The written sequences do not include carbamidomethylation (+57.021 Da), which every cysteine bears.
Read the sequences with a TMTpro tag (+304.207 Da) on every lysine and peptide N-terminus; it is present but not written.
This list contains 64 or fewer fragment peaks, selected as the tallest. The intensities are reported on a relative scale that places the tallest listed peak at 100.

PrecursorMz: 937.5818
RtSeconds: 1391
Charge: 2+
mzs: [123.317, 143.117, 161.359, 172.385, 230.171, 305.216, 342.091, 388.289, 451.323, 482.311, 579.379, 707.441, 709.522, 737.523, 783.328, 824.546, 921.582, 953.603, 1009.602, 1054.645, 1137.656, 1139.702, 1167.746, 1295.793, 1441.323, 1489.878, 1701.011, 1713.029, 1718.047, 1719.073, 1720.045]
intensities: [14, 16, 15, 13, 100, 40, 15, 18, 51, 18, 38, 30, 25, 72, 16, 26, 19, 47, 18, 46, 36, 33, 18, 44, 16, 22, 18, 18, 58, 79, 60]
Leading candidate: KSETLQQK
Estimated confidence: confident
Other contenders: none found
Modifications: only the fixed ones
Explained intensity: 47%
Bond coverage: 7 of 7
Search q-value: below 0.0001
Protein match: Microtubule-associated protein 1A (Map1a, Q9QYR6)
Location: 1348-1355
Species: Mus musculus
Order taken from the database: none
Fragment annotation:
305.216,intact tag
451.323,y1
579.379,y2
707.441,y3
709.522,a1
737.523,b1
824.546,b2
921.582,y5
953.603,b3
1054.645,b4
1137.656,y7
1167.746,b5
1295.793,b6

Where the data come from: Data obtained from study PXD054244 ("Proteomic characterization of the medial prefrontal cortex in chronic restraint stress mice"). The analysed material came from Mus musculus. Conditions of this sample: material: medial prefrontal cortex. Digestion: trypsin. The data come from Orbitrap Fusion Lumos.